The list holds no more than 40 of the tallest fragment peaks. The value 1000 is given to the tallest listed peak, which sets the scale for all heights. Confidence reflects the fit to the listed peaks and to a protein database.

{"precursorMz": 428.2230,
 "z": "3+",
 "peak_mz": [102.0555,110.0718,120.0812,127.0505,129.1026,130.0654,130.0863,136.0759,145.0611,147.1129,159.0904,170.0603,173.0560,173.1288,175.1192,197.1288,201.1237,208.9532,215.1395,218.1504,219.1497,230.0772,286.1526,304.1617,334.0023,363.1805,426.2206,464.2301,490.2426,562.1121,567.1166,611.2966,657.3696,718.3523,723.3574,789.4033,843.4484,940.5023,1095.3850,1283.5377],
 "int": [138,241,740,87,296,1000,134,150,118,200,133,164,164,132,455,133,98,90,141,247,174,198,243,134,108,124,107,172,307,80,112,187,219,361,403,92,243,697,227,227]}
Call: N(+0.98)GGLPWARPDAK
Conf.: good
Next best: none
Modified residues: deamidation on N1
Elemental formula: C57H87N17O17
Calculated mass: 1281.6466 Da
Precursor mass error: +0.5 ppm
Share of listed intensity explained: 34%
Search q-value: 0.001
Identified fragments:
- y1-18, 129.1026
- y1-17, 130.0863
- a2, 145.0611
- y1, 147.1129
- imm(W), 159.0904
- b2, 173.0560
- y2-17, 201.1237
- y2, 218.1504
- b3, 230.0772
- y6, 657.3696
- int PWARPD, 723.3574
- y7, 843.4484
- y8, 940.5023

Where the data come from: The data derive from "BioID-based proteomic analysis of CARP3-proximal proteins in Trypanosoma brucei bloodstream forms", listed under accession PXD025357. Species: Trypanosoma brucei. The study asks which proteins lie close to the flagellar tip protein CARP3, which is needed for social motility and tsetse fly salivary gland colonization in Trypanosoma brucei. Recorded for this sample: material: cells; time: bloodstream form. Proteins were proteolysed with trypsin. Mass spectrometer used: Q Exactive. Where isotope peaks gave a fragment's charge, it was converted to its singly charged m/z.